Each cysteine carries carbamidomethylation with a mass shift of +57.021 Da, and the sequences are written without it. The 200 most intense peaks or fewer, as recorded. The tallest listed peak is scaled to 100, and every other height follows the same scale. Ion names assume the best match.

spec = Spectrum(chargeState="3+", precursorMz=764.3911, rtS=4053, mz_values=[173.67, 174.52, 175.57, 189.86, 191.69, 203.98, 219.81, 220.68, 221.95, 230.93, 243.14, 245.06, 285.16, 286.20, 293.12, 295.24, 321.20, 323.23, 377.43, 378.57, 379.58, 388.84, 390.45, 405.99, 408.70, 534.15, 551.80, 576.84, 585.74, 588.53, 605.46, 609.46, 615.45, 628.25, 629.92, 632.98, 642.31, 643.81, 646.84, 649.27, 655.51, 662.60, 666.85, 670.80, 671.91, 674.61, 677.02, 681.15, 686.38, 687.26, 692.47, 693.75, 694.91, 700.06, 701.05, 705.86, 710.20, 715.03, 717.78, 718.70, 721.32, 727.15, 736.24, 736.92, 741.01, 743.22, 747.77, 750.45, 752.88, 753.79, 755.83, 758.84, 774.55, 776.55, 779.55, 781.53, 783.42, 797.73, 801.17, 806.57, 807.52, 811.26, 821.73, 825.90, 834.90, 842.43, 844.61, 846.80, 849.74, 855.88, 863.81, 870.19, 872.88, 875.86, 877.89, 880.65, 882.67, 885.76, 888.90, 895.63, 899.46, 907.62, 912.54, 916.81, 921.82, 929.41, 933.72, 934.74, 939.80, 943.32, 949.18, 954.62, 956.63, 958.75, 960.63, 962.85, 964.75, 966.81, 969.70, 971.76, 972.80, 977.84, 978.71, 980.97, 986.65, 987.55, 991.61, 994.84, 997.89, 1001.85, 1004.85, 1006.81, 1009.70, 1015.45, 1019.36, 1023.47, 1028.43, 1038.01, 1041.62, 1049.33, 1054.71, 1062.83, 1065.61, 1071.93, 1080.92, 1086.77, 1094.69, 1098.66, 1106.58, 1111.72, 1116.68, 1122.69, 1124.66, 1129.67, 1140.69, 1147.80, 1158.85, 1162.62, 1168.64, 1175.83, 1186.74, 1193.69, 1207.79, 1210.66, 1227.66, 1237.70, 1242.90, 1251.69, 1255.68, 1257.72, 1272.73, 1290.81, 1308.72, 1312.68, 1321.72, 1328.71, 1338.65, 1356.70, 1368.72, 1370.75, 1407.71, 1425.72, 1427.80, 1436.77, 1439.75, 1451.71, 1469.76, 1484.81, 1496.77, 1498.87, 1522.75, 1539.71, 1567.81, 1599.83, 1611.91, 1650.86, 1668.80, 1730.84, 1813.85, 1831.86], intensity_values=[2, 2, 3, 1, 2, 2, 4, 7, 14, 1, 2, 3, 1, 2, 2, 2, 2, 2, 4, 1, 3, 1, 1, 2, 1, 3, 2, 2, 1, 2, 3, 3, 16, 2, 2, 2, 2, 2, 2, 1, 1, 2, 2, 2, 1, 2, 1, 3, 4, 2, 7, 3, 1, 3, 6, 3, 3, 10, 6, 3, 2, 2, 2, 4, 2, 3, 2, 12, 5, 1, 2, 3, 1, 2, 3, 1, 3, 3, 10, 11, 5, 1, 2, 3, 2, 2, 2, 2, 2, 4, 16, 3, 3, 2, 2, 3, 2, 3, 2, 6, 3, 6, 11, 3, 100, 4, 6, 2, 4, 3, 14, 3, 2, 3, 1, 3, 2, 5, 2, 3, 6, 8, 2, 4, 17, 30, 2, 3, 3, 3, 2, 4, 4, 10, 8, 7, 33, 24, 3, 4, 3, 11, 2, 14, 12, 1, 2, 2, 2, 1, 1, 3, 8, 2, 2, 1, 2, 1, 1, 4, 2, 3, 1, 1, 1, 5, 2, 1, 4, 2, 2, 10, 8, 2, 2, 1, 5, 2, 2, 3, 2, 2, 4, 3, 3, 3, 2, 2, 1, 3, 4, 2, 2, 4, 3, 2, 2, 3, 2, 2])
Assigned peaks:
615.45,y11++
1062.83,b9+
1290.81,b11+
1427.80,b12+
1498.87,b13+
1611.91,b14+
806.57,b14++
863.81,b15++
986.65,b17++
977.84,b17-H2O++ or b17-NH3++
1028.43,b18-H2O++ or b18-NH3++
1071.93,b19-H2O++ or b19-NH3++
1080.92,b19++ or y19-H2O++
Call: LKYKAISEELDHALNDMTSI 0.99
Modifications: none; Chemical formula: C100H163N25O34S; Mass error: -0.0 ppm; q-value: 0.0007; Measured neutral mass: 2290.151 Da; Order not shown by the fragments: L1-E9, L10-D11, D16-M17, T18-I20

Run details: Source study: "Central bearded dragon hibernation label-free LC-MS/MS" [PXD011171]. Taxonomy: Pogona vitticeps. The proteins had been digested by trypsin. Instrument of acquisition: Orbitrap Fusion Lumos. The fragment scans are low resolution (about ±0.5 m/z).